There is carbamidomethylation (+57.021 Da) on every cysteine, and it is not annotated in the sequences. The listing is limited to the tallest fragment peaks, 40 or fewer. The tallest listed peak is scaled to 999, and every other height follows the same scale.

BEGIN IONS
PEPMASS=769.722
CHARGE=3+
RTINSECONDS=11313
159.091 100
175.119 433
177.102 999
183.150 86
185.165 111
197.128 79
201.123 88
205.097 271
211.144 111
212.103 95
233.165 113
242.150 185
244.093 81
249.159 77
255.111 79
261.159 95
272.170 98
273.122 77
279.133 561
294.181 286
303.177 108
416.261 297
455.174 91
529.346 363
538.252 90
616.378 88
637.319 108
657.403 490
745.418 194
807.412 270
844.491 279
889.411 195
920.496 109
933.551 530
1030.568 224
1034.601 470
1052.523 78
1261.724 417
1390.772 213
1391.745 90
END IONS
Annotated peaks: [(175.12, "y1"), (303.18, "y2"), (416.26, "y3"), (529.35, "y4"), (657.40, "y5"), (933.55, "y7"), (1034.60, "y8"), (1261.72, "y10"), (1390.77, "y11"), (920.50, "y15(2+)"), (205.10, "b2"), (889.41, "b15(2+)"), (177.10, "a2"), (212.10, "int(PN)"), (242.15, "int(LQ)"), (244.09, "int(EN)")]
Peptide: GFFDPNTHENLTYLQLLQR via the M+1 peak (good, 90%)
Backbone bonds with an ion: 11 of 18

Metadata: Sample origin: Homo sapiens. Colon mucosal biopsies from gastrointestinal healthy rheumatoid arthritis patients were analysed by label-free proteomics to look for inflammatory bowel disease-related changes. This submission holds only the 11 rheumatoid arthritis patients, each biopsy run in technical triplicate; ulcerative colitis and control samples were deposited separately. Sample details: material: colon mucosa biopsy; clinical group: rheumatoid arthritis, gastrointestinal healthy; method: label-free LC-MS/MS, Q Exactive Plus, positive DDA. Proteins were proteolysed with trypsin. Fragmentation used: HCD.